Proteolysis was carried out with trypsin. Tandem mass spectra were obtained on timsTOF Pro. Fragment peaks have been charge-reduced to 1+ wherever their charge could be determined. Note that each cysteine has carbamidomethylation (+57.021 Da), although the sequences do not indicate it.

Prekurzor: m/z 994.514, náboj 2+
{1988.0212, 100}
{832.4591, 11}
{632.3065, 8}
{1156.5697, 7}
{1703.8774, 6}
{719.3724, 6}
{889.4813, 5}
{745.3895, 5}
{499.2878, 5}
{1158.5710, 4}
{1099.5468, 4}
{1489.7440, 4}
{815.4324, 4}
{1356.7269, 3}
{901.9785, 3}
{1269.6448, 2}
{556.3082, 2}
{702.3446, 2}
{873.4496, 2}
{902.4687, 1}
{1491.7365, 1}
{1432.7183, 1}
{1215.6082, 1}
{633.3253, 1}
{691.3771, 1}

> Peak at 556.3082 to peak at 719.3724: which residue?
The observed gap, 163.0642, agrees with the residue mass of tyrosine (Y), 163.0633.

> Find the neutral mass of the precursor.
1987.013 Da, the result of (m/z minus 1.00728) times 2.

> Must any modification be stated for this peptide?
Yes, the peptide is modified: hydroxyisobutyrylation on K4.

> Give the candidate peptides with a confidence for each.
1. ANVK[hydroxyisobutyryl]GYLGPEQLPDCLK, probability 90%

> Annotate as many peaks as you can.
1988.0212,p
832.4591,b7
632.3065,y5
1156.5697,y10
1703.8774,y14
719.3724,b6
889.4813,b8
745.3895,y6
499.2878,b4
1099.5468,y9
1489.7440,y13
815.4324,b7-NH3
1356.7269,b12
901.9785,y15 2+
1269.6448,y11
556.3082,b5
702.3446,b6-NH3
873.4496,y7
1432.7183,y12
691.3771,a6

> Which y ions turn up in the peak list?
y5, y6, y7, y9, y10, y11, y12, y13, y14 and y15.

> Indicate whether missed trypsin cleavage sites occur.
None.

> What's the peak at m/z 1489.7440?
m/z 1489.7440 is identified as y13, representing the last 13 residues (GYLGPEQLPDCLK), charge 1+.

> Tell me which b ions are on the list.
b4, b5, b6, b7, b8 and b12.